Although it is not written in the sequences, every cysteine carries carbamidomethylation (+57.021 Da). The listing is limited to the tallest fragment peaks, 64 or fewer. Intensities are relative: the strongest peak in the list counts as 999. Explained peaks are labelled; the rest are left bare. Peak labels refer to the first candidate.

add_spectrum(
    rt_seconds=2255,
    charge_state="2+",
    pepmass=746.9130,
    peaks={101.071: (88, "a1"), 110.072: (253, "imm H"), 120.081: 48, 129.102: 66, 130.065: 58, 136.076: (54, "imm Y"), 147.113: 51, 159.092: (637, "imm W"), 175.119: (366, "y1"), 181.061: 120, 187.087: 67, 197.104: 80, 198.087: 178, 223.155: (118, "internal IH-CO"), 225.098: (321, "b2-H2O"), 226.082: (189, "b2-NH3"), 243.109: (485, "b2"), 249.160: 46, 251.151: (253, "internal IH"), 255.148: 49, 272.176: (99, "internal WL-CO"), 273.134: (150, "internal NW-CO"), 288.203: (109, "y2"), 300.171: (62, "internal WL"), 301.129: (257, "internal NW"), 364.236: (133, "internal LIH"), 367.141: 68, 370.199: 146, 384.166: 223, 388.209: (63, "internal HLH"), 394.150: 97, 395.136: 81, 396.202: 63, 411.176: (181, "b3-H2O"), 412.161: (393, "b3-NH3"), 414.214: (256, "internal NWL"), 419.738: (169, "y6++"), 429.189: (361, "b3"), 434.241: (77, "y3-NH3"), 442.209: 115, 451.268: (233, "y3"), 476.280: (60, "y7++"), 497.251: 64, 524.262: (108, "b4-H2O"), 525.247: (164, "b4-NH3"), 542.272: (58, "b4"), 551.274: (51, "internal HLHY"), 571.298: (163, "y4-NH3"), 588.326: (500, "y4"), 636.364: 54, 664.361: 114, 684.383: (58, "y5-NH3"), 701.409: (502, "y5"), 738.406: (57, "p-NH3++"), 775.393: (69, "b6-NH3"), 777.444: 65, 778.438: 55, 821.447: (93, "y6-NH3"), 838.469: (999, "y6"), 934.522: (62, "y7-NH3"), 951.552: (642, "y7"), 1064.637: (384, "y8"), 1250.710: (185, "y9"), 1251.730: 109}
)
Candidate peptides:
* QNWLIHLHYIR: firm, 99%
Elemental formula: C71H105N21O15
Measured neutral mass: 1491.811 Da

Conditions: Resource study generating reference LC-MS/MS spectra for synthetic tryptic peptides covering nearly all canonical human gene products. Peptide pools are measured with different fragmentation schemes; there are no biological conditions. Sample conditions: run type: standard. Fragmentation was carried out by HCD. No biological sample was used; the peptides were synthesised.